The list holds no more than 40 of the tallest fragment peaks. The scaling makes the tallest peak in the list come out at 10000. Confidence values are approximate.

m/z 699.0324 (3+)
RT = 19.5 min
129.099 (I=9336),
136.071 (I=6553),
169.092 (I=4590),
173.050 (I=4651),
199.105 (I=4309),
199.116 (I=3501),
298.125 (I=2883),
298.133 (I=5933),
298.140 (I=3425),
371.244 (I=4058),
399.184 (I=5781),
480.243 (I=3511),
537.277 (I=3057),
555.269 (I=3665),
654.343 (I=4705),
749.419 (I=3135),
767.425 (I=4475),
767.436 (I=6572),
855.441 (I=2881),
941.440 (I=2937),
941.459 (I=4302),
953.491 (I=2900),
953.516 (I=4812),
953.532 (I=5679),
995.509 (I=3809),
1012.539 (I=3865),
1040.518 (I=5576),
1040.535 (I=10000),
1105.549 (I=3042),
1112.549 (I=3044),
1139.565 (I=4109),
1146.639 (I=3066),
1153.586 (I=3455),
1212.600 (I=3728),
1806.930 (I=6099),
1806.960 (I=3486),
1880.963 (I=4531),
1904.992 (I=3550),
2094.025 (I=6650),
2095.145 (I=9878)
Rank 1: TPAEVGVLVGKDRSSFYVNG (prob. 90%)
Molecular formula: C93H147N25O30
Calculated monoisotopic mass: 2094.0746 Da
Mass error: +0.4 ppm
Bond coverage: 7 of 19
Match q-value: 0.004
Taxon: Homo sapiens
Fragment assignments:
- 199.105: b2
- 399.184: b4
- 555.269: b6
- 654.343: b7
- 767.425: b8
- 1806.930: b17
- 953.516: b18(2+)
- 480.243: b5-H2O
- 749.419: b8-H2O
- 298.140: int. PAE

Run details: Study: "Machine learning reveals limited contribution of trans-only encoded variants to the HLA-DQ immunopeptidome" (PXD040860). The specimen is from Homo sapiens. Sample conditions: run type: fraction series; strain: IHW09060; material: HLA-homozygous B lymphoblastoid cells; medium: RPMI with 15% fetal bovine serum and sodium pyruvate; extract: HLA-DQ-bound peptides (SPVL3 antibody affinity eluate); fraction: RP-HPLC fraction 22. Data were acquired on peptides that had not been treated with a protease. Spectra were acquired on TripleTOF 5600.